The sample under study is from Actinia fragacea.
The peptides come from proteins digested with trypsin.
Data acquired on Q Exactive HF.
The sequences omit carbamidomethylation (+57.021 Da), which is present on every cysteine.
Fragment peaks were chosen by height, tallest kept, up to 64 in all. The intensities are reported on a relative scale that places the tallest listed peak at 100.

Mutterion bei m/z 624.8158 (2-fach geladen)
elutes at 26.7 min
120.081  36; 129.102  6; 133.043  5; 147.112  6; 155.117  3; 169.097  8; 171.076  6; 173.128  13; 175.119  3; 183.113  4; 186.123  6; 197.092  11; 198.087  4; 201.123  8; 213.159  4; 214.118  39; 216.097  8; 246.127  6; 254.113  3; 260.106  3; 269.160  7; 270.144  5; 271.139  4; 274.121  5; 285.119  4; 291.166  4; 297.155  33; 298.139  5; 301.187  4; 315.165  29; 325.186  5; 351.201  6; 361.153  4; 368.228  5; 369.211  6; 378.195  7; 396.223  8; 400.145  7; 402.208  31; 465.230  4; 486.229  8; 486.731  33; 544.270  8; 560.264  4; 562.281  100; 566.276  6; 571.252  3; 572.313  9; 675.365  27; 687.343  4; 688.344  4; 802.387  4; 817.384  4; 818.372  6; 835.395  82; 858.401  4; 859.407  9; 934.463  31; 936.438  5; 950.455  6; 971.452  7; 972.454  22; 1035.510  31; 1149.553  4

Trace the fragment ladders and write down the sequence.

Precursor m/z 624.8158 at 2+ works out to 1247.617 Da neutral mass.

In the y series, reading runs from the C-terminus and begins at water plus a proton (19.018):
y1 147.112: +128.094 = K
y3 291.166: +144.054 = a gap that fits G + S (order open)
y4 378.195: +87.029 = S
y5 465.230: +87.035 = S
y6 562.281: +97.051 = P
y7 675.365: +113.084 = L/I
y8 835.395: +160.030 = C(+57.02)
y9 934.463: +99.068 = V
y10 1035.510: +101.047 = T
y11 1149.553: +114.043 = N
Beyond the last y ion, up to the whole peptide (MH+): 99.07 = V

Reading the b ions from the N-terminus, with a proton (1.007) as the start:
b2 214.118: +213.111 = a gap that fits G + R, or N + V (order open)
b3 315.165: +101.047 = T
b? 687.343: +372.178 = a gap consistent with W + W

Partial sequence: VNTVCLPSS[gap 144.054]K. Any L could be I.

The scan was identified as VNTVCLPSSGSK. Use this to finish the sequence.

144.054: GS, 144.053 by calculation
The whole peptide comes to 1247.618 Da, against 1247.617 measured.

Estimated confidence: confident, 99%
Matched peaks: y1-H2O+ at 129.102 | imm(C(cam)) at 133.043 | y1+ at 147.112 | int TV-CO at 173.128 | int TV-H2O at 183.113 | a2+ at 186.123 | b2-NH3+ at 197.092 | int NT-H2O at 198.087 | int TV at 201.123 | b2+ at 214.118 | int NT at 216.097 | int CL-CO at 246.127 | int VC at 260.106 | int CL at 274.121 | y3+ at 291.166 | b3-H2O+ at 297.155 | b3-NH3+ at 298.139 | b3+ at 315.165 | int TVC at 361.153 | y4+ at 378.195 | b4-H2O+ at 396.223 | y5+ at 465.230 | y6-H2O+ at 544.270 | y6+ at 562.281 | y11-H2O++ at 566.276 | y7+ at 675.365 | b6+ at 687.343 | y8-H2O+ at 817.384 | y8-NH3+ at 818.372 | y8+ at 835.395 | y9+ at 934.463 | y10+ at 1035.510 | y11+ at 1149.553